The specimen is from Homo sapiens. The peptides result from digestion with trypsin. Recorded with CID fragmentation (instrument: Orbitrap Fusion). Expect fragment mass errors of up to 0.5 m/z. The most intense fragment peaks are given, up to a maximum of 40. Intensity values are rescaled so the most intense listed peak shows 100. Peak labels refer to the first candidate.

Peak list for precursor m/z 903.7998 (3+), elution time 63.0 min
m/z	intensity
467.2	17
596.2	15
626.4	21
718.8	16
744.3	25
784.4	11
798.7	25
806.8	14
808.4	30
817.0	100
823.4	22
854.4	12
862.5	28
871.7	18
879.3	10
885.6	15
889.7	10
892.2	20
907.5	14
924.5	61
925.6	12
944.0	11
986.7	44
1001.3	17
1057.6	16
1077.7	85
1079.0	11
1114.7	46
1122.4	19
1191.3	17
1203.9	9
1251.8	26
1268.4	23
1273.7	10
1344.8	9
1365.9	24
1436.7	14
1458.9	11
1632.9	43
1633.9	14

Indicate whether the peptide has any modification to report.
Yes, a TMT 6/10/11-plex tag on the N-terminus and acetylation on K7.

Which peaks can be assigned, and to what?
{"467.2": "y3", "596.2": "y4", "626.4": "y9++", "718.8": "y11++", "744.3": "b5", "798.7": "b12++", "817.0": "y13++", "823.4": "y6", "862.5": "b13++", "889.7": "b6-H2O", "907.5": "b6", "944.0": "b14++", "986.7": "y7", "1001.3": "b15++", "1057.6": "b16++", "1077.7": "b7", "1114.7": "y8", "1122.4": "b17++", "1191.3": "y19++", "1203.9": "b18++", "1251.8": "y9", "1268.4": "b19++", "1273.7": "b9", "1344.8": "b10", "1365.9": "y10", "1436.7": "y11", "1458.9": "b11", "1632.9": "y13", "1633.9": "y13 M+1"}

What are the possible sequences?
1. (tmt)-VVTTNYK(ac)PVANHQYNIEYER (prob. 99%)